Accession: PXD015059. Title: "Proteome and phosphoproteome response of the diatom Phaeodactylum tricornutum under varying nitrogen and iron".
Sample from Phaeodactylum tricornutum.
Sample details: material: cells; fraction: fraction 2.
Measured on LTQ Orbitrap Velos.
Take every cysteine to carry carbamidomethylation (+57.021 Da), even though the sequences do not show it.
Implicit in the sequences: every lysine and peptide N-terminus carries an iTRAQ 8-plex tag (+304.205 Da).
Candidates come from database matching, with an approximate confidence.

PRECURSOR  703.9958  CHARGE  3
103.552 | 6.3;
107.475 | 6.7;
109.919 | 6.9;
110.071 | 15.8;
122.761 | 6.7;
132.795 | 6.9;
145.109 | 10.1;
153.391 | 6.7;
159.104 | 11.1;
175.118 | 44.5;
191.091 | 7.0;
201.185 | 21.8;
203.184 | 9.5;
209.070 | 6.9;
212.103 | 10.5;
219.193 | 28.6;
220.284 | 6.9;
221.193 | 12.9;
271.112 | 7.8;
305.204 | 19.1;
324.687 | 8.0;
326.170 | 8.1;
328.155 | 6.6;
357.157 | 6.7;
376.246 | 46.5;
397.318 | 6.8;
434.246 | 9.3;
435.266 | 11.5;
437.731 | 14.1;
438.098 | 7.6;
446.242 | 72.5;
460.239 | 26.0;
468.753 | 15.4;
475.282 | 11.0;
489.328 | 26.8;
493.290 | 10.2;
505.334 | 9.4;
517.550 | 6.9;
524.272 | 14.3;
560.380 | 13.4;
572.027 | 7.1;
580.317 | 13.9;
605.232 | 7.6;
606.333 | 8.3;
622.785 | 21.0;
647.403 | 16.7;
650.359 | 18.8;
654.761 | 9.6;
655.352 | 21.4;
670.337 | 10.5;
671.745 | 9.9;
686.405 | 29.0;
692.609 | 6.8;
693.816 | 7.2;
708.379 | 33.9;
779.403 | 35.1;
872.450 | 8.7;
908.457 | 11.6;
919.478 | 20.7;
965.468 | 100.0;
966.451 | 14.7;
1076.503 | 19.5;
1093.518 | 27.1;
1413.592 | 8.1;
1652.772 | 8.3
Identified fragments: 965.47 -> y8 | 175.12 -> y1 | 779.40 -> b5 | 708.38 -> b4 | 1093.52 -> y9 | 919.48 -> b7-H3PO4 | 1076.50 -> y9-NH3 | 650.36 -> y5 | 580.32 -> b3 | 908.46 -> y7 | 435.27 -> y3 | 475.28 -> b2-H2O | 493.29 -> b2
Ranking:
#1 STSQAS[+79.9663]AQGEENTFIR | 0.99
Molecular formula: C77[13C]7H137N25[15N]O35P | Calculated monoisotopic mass: 2108.9682 Da | Error: -1.3 ppm | Intensity explained: 34% | Neutral mass: 2108.966 Da